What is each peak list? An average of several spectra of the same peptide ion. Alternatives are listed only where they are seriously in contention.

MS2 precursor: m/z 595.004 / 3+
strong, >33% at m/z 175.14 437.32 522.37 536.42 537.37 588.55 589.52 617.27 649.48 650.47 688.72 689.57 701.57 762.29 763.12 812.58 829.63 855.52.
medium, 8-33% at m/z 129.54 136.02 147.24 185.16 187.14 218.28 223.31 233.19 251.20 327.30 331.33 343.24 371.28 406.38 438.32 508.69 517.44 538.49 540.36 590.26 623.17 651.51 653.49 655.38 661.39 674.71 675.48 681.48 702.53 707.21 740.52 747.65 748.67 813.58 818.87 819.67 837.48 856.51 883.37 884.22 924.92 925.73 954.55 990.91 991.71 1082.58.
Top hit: HLSTTLSDVQIASVLAK
Certainty: 0.99
Competing matches: none close
Modified residues: none
Elemental formula: C78H135N21O26
Intensity explained: 36%
Fragment annotation:
147.24 y1
218.28 y2
331.33 y3
517.44 y5
588.55 y6
701.57 y7
829.63 y8
251.20 b2
540.36 b5
653.49 b6
327.30 b6++
740.52 b7
855.52 b8
954.55 b9
1082.58 b10
406.38 y8-H2O++
233.19 b2-H2O
837.48 b8-H2O
223.31 a2
522.37 y10++ or b5-H2O
702.53 y7 iso1
856.51 b8 iso1

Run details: Sample from Zea mays. Fragmentation method: HCD. Fragment masses are of low resolution, good to about 0.5 m/z.